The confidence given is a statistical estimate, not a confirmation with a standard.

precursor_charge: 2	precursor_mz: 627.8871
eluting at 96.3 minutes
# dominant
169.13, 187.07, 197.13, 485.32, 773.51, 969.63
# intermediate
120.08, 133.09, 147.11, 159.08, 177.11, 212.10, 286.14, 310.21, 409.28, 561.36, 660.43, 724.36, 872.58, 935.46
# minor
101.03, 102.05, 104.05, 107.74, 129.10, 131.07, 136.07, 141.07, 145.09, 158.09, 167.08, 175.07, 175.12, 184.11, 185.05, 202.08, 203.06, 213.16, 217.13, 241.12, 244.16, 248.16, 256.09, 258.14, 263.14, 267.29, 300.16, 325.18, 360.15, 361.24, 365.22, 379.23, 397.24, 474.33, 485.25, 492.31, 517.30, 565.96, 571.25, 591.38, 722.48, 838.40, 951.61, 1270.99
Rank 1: DAVPVLVSLLTK, 0.99
Mass error: +0.1 ppm
Intensity explained: 66%
Backbone bonds with an ion: 10 of 11
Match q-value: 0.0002
Observed mass: 1253.760 Da
Residues the ladder does not order: D1-A2
Annotated peaks: y1 (147.11), y2 (248.16), y3 (361.24), y4 (474.33), y5 (561.36), y6 (660.43), y7 (773.51), y8 (872.58), y9 (969.63), y9 2+ (485.32), b2 (187.07), b3 (286.14), y1-H2O (129.10), y9-H2O (951.61), a2 (159.08), a3 (258.14), internal VP-CO (169.13), internal VP (197.13), internal VL (213.16), internal PVL (310.21), internal VPVL (409.28)

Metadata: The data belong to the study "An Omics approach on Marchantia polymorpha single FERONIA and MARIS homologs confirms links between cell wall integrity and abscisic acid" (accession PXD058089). In terms of species, the sample is from Marchantia polymorpha. Recorded for this sample: run type: fraction series; material: thallus with rhizoids; pooled conditions: Tak-1, Tak-2, Mpfer-1, Mpmri-1; extract: strong cation exchange fractionation; fraction: SCX fraction 6. Proteolysis: trypsin. Spectra from Q Exactive Plus, fragmentation method HCD.